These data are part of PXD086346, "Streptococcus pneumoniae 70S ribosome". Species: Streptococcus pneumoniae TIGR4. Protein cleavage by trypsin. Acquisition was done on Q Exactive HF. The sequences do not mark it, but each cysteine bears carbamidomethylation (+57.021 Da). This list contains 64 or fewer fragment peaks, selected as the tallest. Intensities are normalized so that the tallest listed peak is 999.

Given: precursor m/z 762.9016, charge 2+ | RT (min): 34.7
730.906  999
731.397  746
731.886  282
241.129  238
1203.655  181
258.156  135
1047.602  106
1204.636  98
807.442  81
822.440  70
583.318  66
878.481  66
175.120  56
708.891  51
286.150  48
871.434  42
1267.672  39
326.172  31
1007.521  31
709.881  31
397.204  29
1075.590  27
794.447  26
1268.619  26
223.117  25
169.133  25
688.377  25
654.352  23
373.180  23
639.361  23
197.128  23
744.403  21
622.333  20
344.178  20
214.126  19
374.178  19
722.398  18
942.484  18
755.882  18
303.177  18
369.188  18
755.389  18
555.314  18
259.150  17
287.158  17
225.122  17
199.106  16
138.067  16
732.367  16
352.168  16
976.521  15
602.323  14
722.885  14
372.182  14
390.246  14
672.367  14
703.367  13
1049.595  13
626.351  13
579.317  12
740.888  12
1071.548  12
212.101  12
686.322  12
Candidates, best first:
- TRPVEAPAPGVM(ox)QR (confident)
Mods: oxidation on M12 | Chemical formula: C64H109N21O20S | Error: +0.5 ppm | Bonds covered: 8 of 13 | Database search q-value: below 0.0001 | Taxon: Streptococcus pneumoniae | Order not shown by the fragments: T1-R2, P3-E5, P7-A8, P9-G10
Peaks accounted for: y1 = 175.120, b2-17 = 241.129, b2 = 258.156, y2-17 = 286.150, y2 = 303.177, internal PVE = 326.172, internal PVEA = 397.204, b5 = 583.318, y6-64 = 639.361, b6 = 654.352, y6-17 = 686.322, y6 = 703.367, precursor-64^2 = 730.906, a8 = 794.447, y8-64 = 807.442, b8 = 822.440, y8 = 871.434, y9-64 = 878.481, y9 = 942.484, b10 = 976.521, y10-64 = 1007.521, b11 = 1075.590, y12-64 = 1203.655